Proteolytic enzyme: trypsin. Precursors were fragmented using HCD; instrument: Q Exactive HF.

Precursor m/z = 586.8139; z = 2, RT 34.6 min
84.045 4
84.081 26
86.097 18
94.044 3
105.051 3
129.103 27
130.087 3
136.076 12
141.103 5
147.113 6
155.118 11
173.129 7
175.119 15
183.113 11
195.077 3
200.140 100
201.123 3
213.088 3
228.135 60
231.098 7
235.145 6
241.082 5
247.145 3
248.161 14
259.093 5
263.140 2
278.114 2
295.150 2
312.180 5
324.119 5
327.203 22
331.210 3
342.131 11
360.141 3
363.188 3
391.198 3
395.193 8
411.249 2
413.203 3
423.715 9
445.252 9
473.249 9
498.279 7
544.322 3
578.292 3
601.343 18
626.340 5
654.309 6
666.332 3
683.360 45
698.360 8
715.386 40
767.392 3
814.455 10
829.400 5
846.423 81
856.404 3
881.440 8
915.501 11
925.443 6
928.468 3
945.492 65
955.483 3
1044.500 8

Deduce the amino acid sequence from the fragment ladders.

The neutral mass calculated from the precursor m/z 586.8139 and charge 2+ is 1171.613 Da.

In the y series, reading runs from the C-terminus and begins at water plus a proton (19.018):
y1 175.119: +156.101 = R
y2 312.180: +137.061 = H
y3 411.249: +99.069 = V
y4 498.279: +87.030 = S
y5 626.340: +128.061 = Q
y6 683.360: +57.020 = G
y7 846.423: +163.063 = Y
y8 945.492: +99.069 = V
The whole peptide (MH+) lies 227.13 above the last y ion, matching a gap consistent with A + R, or L/I + N, or Q + V

With a proton (1.007) as the starting point, the b ladder from the N-terminus reads:
b2 228.135: +227.128 = a gap consistent with A + R, or L/I + N, or Q + V
b3 327.203: +99.068 = V

Combined: (227.128 Da)VYGQSVHR. These steps give only the mass of each gap.

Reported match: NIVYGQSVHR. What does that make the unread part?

- NI: calculated 227.127, observed 227.128
Calculated mass 1171.610 Da; observed 1171.613 Da.

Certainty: high
Peak annotations: 175.119 y1, 312.180 y2, 411.249 y3, 498.279 y4, 626.340 y5, 683.360 y6, 846.423 y7, 423.715 y7++, 945.492 y8, 473.249 y8++, 228.135 b2, 327.203 b3, 295.150 y2-NH3, 666.332 y6-NH3, 829.400 y7-NH3, 928.468 y8-NH3, 200.140 a2, 235.145 int(VY-CO), 263.140 int(VY), 84.045 Q-NH3 immonium, 86.097 L/I immonium, 136.076 Y immonium
Likely interfering peptide: EETVNGVNGVR, charge 2, m/z 587.30; its peaks: 259.093 b2, 331.210 y3, 360.141 b3, 445.252 y4, 544.322 y5, 601.343 y6, 715.386 y7, 814.455 y8, 915.501 y9